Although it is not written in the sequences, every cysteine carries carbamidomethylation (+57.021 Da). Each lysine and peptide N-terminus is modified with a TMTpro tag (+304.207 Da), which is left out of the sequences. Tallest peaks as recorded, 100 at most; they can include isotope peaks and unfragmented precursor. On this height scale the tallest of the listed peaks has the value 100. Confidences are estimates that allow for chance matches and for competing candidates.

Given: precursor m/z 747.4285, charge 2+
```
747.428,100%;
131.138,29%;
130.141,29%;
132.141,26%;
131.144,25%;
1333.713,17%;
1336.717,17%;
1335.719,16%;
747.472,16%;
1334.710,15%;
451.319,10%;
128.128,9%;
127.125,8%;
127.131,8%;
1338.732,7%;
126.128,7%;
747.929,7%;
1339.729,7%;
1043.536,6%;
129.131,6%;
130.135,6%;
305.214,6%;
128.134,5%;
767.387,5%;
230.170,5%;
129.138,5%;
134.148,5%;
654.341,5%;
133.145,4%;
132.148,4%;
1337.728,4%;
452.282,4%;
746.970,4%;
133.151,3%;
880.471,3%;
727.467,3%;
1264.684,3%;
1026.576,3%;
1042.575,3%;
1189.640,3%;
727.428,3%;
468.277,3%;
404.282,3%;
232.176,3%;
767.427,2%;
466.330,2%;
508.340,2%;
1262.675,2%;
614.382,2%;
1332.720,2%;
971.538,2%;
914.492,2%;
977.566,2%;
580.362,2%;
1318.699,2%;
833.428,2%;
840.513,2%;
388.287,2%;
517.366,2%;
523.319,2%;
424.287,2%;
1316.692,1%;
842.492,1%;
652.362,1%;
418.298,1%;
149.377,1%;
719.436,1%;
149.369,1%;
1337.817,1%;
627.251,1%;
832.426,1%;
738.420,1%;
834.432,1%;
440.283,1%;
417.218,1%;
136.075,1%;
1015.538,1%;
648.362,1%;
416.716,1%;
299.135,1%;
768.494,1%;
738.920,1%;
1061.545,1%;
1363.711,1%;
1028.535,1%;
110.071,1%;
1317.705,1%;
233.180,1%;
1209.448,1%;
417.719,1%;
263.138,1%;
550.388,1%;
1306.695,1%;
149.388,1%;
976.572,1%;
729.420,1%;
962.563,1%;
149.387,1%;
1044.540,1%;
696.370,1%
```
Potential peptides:
  YGEIFEK: firm
Molecular formula: C58[13C]14H110N10[15N]4O19
Monoisotopic mass: 1492.8423 Da
Bond coverage: 5 of 6
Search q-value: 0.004
From protein: NADH dehydrogenase [ubiquinone] 1 subunit C2 (NDUFC2, O95298)
Position in protein: 108-114
Organism: Homo sapiens
Observed mass: 1492.842 Da
Peptide ends: one end was not made by the enzyme
Stretches of unproven order: G2-E3
Explained peaks: tag reporter at 126.13 | tag reporter at 127.13 | tag reporter at 127.13 | tag reporter at 128.13 | tag reporter at 128.13 | tag reporter at 129.13 | tag reporter at 129.14 | tag reporter at 130.14 | tag reporter at 130.14 | tag reporter at 131.14 | tag reporter at 131.14 | tag reporter at 132.14 | tag reporter at 132.15 | tag reporter at 133.15 | tag reporter at 133.15 | tag reporter at 134.15 | imm(Y) at 136.08 | cleaved tag at 305.21 | a(1) at 440.28 | y(1) at 451.32 | b(1) at 468.28 | y(2) at 580.36 | b(3) at 654.34 | y(3) at 727.43 | parent-18^2 at 738.42 | parent-18^2+i at 738.92 | parent^2 at 747.43 | parent^2+i at 747.93 | b(4) at 767.43 | y(4) at 840.51 | b(5) at 914.49 | a(6) at 1015.54 | y(6) at 1026.58 | b(6) at 1043.54 | b(6)+i at 1044.54

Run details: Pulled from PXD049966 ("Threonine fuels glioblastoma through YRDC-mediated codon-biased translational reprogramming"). Taxonomy: Homo sapiens. Conditions of this sample: strain: GSC456; material: glioblastoma stem cells; health: glioblastoma; fraction: 04. Digest: trypsin. Fragmentation by HCD; spectra measured on Orbitrap Fusion Lumos.